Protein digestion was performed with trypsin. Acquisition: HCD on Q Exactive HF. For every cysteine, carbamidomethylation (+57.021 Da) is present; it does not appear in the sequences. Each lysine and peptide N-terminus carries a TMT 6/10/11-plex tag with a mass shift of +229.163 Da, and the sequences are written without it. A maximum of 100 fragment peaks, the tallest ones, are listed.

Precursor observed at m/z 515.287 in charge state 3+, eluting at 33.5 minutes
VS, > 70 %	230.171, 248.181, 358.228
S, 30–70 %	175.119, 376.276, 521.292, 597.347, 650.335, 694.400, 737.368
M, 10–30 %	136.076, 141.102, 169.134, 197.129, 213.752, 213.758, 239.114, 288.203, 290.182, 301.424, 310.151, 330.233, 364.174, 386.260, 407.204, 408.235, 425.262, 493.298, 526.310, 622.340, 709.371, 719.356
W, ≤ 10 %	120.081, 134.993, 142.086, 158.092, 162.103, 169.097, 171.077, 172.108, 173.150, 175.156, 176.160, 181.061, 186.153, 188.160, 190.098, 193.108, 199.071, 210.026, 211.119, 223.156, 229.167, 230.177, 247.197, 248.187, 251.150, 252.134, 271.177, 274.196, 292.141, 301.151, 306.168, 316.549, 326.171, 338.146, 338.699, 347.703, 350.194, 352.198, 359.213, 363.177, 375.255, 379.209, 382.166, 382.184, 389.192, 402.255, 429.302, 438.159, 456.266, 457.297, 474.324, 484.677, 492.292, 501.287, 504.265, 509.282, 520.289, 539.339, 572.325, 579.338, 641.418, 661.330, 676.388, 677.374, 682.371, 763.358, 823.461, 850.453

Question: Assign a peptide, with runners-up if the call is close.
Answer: QYESLPATHIR
Confidence: very strong

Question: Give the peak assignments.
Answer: immonium Y (136.076) | int PA-CO (141.102) | y1-NH3+ (158.092) | int PA (169.097) | y1+ (175.119) | int TH-CO (211.119) | int HI-CO (223.156) | intact tag (230.171) | int TH (239.114) | int HI (251.150) | y2-NH3+ (271.177) | y2+ (288.203) | int ATH-H2O (292.141) | int ATH (310.151) | a1+ (330.233) | y6-H2O++ (338.699) | y6++ (347.703) | int THI (352.198) | b1+ (358.228) | int PATH (407.204) | y3-NH3+ (408.235) | y3+ (425.262) | a2+ (493.298) | b2-NH3+ (504.265) | parent-H2O+++ (509.282) | int PATHI (520.289) | b2+ (521.292) | y4+ (526.310) | y5-H2O+ (579.338) | y5+ (597.347) | a3+ (622.340) | b3+ (650.335) | y6-H2O+ (676.388) | y6-NH3+ (677.374) | y6+ (694.400) | a4+ (709.371) | b4-H2O+ (719.356) | b4+ (737.368) | b5+ (850.453)

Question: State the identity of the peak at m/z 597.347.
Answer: The signal at m/z 597.347 is annotated y5+: the last 5 residues (ATHIR), charge 1+.

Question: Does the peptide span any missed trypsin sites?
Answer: Zero.

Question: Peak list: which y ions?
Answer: y1, y2, y3, y4, y5 and y6.

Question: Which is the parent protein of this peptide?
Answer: Metastasis-associated protein MTA3 (Mta3, Q924K8), residues 96 to 106.